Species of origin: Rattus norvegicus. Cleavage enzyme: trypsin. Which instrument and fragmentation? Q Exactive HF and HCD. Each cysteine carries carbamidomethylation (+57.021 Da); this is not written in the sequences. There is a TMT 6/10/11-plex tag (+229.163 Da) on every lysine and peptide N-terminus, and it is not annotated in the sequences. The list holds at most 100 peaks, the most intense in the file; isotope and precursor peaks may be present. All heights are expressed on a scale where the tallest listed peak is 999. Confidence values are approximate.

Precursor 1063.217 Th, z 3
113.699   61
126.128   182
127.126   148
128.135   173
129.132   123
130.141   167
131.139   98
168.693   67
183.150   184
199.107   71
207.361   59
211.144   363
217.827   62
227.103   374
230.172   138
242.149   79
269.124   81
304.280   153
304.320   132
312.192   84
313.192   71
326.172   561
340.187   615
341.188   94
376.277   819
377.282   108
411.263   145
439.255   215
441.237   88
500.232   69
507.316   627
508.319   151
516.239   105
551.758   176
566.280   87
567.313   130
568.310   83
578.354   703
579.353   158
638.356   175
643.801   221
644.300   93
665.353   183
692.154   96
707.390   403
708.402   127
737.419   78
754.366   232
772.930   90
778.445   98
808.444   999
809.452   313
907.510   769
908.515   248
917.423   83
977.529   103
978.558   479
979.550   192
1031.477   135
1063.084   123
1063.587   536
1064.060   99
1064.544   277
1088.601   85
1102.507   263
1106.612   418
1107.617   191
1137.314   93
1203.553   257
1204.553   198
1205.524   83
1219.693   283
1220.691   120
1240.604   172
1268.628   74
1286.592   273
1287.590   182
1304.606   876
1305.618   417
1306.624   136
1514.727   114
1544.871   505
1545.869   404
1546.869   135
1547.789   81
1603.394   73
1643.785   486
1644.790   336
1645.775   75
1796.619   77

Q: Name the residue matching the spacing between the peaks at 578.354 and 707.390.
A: The gap comes to 129.036. The residue that fits is glutamate (E), residue mass 129.043.

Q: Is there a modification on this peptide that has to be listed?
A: Yes, oxidation on M3.

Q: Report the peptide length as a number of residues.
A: It has 24 residues.

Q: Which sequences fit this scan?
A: VYM(ox)DYNATTPLEPEVIQAVTEAMK - firm

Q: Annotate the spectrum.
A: 376.28 (y1 +K), 507.32 (y2 +M), 578.35 (y3 +A), 707.39 (y4 +E), 808.44 (y5 +T), 907.51 (y6 +V), 978.56 (y7 +A), 1106.61 (y8 +Q), 1219.69 (y9 +I), 1544.87 (y12 +PEV), 772.93 (y12^2), 754.37 (b4), 917.42 (b5 +Y), 1031.48 (b6 +N), 1102.51 (b7 +A), 1203.55 (b8 +T), 1304.61 (b9 +T), 1514.73 (b11 +PL), 1643.79 (b12 +E), 1088.60 (y8-H2O), 1240.60 (b9-CH4SO), 1286.59 (b9-H2O), 183.15 (int(PL-CO)), 199.11 (int(TP)), 211.14 (int(PL)), 227.10 (int(EP)), 242.15 (int(IQ)), 312.19 (int(TPL)), 326.17 (int(PEV)), 340.19 (int(PLE)), 439.26 (int(PEVI)), 441.24 (int(TPLE)), 566.28 (int(PLEPE)), 567.31 (int(PEVIQ)), 638.36 (int(PEVIQA)), 665.35 (int(PLEPEV)), 230.17 (cleaved tag), 126.13 (reporter ion), 127.13 (reporter ion), 128.14 (reporter ion), 129.13 (reporter ion), 130.14 (reporter ion), 131.14 (reporter ion), 341.19 (int(PLE) M+1), 377.28 (y1 M+1), 508.32 (y2 M+1), 579.35 (y3 M+1), 809.45 (y5 M+1), 908.52 (y6 M+1), 1107.62 (y8 M+1), 1204.55 (b8 M+1), 1220.69 (y9 M+1), 1287.59 (b9-H2O M+1), 1305.62 (b9 M+1), 1306.62 (b9 M+2), 1545.87 (y12 M+1), 1546.87 (y12 M+2), 1644.79 (b12 M+1)